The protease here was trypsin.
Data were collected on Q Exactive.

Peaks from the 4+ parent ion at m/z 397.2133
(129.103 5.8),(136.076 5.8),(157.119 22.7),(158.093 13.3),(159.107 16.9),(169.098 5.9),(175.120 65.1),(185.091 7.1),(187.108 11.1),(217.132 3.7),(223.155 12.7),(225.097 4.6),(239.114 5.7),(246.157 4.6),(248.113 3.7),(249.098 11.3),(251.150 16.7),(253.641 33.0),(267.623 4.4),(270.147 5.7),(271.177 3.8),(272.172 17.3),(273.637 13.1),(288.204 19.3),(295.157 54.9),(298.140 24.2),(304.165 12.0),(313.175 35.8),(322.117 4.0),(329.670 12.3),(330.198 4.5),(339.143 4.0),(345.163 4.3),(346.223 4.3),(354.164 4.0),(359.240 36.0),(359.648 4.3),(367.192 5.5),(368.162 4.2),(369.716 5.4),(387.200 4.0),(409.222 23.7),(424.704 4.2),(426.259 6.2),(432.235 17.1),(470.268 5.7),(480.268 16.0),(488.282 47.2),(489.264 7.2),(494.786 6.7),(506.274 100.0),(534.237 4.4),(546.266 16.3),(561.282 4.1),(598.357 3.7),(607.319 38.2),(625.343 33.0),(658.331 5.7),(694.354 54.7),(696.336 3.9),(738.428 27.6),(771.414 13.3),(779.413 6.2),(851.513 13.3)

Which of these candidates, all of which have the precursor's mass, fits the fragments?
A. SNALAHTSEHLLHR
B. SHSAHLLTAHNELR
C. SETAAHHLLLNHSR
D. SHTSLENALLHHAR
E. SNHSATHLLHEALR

Answer: E

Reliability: 0.99
Peak identities:
* 175.120 = y1
* 488.282 = y4
* 359.240 = y3
* 313.175 = y5++
* 625.343 = y5
* 738.428 = y6
* 288.204 = y2
* 158.093 = y1-NH3
* 851.513 = y7
* 494.786 = y8++
* 426.259 = y7++
* 470.268 = y4-H2O
* 369.716 = y6++
* 330.198 = y8+++
* 359.648 = b7-NH3++
* 424.704 = b8++
* 368.162 = b7++
* 322.117 = b3-NH3
* 339.143 = b3
* 271.177 = y2-NH3
Likely co-fragmented peptide: VSTPSFR/2 at m/z 397.21, with b2 187.108, y3 409.222, y4 506.274, y5 607.319, y6 694.354